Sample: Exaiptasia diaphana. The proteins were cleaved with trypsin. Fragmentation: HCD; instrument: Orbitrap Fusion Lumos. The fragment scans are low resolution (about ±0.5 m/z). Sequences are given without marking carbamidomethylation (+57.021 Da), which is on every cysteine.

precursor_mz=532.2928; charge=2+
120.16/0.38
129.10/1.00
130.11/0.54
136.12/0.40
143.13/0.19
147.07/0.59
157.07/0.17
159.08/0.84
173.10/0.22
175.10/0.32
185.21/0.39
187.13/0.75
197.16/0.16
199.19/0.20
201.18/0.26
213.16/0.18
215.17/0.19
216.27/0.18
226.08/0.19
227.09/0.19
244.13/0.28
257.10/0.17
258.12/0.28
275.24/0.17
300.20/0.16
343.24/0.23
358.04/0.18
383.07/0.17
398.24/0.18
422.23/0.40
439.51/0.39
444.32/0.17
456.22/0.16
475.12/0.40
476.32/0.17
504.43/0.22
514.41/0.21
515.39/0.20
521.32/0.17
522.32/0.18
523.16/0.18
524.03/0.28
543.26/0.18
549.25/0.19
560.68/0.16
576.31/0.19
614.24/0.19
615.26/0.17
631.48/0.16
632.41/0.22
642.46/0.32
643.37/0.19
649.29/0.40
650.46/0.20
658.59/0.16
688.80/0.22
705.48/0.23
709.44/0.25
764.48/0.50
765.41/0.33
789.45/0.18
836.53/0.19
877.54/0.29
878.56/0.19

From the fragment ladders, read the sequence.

Converting the precursor at m/z 532.2928 (2+) to neutral mass gives 1062.571 Da.

y series, reading in from the C-terminus, initial value water plus a proton (19.018):
y1 147.07: +128.05 = K/Q
y2 275.24: +128.17 = K/Q
y3 422.23: +146.99 = F
y4 521.32: +99.09 = V
y5 649.29: +127.97 = K/Q
y6 764.48: +115.19 = D
y7 877.54: +113.06 = L/I
MH+ exceeds the last y ion by 186.04, corresponding to possibly W, or A + D, or E + G, or S + V

Reading from the N-terminal end, the b series starts at a proton (1.007):
b 187.13: +186.12 = possibly W, or A + D, or E + G, or S + V
b 300.20: +113.07 = L/I
b 543.26: +243.06 = possibly D + K/Q, or E + N, or G + W, or R + S
b 642.46: +99.20 = V
b 789.45: +146.99 = F
Taking water and the last b ion from MH+ leaves 256.12 = a mass that would fit K/Q + K/Q

So far the sequence reads <186.12>LD(K/Q)VF(K/Q)(K/Q), with masses in place of the unread parts. I and L are not distinguished.

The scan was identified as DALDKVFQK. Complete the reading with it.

The gap of 186.12 is DA, calculated 186.064.
Peptide mass: 1062.571 Da (calculated).

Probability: 99%
Assigned peaks:
ion	m/z
y1+	147.07
y2+	275.24
y3+	422.23
y4+	521.32
y5+	649.29
y6+	764.48
y7+	877.54
y7++	439.51
y8++	475.12
b2+	187.13
b3+	300.20
b5+	543.26
b6+	642.46
b7+	789.45
y1-H2O+	129.10
y2-NH3+	258.12
y5-NH3+	632.41
a2+	159.08
immonium F	120.16
y5+ iso1	650.46
y7+ iso1	878.56